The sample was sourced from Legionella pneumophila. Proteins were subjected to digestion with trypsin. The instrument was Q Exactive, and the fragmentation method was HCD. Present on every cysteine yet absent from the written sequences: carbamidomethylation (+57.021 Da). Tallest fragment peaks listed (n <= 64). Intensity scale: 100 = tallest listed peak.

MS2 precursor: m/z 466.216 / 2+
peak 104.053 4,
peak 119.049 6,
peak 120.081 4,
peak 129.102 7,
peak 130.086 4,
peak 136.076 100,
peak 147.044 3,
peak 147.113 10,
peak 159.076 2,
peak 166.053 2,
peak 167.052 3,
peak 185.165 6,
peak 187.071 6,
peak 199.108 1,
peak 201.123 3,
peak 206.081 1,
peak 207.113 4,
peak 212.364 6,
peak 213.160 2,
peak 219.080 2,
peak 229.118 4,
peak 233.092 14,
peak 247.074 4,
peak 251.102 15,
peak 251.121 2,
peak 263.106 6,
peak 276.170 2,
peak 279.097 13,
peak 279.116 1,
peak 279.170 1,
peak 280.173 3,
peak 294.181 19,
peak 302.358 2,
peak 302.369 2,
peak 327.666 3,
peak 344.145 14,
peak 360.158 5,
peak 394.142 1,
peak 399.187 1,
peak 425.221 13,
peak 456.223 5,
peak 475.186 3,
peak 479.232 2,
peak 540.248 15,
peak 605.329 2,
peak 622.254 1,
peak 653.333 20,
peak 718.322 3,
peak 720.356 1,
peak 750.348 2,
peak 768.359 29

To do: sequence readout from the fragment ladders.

The precursor is at m/z 466.216, its charge is 2+, and its neutral mass is 930.417 Da.

y-ion ladder, read starting at the C-terminus, from H2O plus a proton (19.018):
y1 147.113: +128.095 = K
y2 294.181: +147.068 = F
y3 425.221: +131.040 = M
y4 540.248: +115.027 = D
y5 653.333: +113.085 = L/I
y6 768.359: +115.026 = D
Step from the last y ion to MH+: 163.07 = Y

Matched to YDIDMFK, 930.416 Da calc. The masses do not tell L from I, so that choice is not read from the ladders.

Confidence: almost certain
What each peak is: 104.053 (imm M), 120.081 (imm F), 129.102 (y1-H2O), 130.086 (y1-NH3), 136.076 (imm Y), 147.113 (y1), 201.123 (int(DI-CO)), 219.080 (int(DM-CO)), 229.118 (int(DI)), 247.074 (int(DM)), 251.102 (a2), 251.121 (int(MF-CO)), 276.170 (y2-H2O), 279.097 (b2), 279.116 (int(MF)), 294.181 (y2), 344.145 (int(DID)), 360.158 (int(IDM)), 394.142 (int(DMF)), 425.221 (y3), 475.186 (int(DIDM)), 540.248 (y4), 653.333 (y5), 750.348 (y6-H2O), 768.359 (y6)